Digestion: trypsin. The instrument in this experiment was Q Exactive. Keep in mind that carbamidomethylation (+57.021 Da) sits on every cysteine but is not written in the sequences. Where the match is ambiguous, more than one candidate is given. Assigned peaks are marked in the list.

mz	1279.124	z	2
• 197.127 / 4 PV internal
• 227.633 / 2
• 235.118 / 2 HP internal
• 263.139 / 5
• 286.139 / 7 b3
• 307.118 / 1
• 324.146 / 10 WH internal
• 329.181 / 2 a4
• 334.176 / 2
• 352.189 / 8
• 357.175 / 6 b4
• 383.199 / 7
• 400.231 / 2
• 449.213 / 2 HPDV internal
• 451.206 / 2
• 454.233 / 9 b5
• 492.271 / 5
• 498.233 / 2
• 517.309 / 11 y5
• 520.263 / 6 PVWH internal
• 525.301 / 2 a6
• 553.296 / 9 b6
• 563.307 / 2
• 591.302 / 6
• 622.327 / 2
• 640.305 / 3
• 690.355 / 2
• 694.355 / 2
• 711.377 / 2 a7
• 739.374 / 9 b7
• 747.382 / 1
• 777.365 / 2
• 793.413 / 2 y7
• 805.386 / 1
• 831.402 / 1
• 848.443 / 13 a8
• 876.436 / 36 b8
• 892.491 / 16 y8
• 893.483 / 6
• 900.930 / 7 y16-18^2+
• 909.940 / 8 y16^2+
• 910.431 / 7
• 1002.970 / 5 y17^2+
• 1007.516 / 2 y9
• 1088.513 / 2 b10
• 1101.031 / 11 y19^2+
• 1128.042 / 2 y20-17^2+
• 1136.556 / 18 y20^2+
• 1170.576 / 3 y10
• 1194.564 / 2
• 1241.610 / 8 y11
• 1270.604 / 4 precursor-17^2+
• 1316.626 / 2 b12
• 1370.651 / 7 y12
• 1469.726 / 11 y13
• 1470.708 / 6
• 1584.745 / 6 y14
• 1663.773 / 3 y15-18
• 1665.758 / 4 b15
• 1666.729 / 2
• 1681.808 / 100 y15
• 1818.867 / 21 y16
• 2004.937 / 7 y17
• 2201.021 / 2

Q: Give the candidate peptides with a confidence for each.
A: VADAPVWHPDVEAYDVFEGATLR
Reliability: firm, 99%
Lower-ranked matches: -

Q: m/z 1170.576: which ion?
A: Ion y10 is the peak at m/z 1170.576: the last 10 residues (YDVFEGATLR), charge 1+.

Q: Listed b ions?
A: b3, b4, b5, b6, b7, b8, b10, b12 and b15.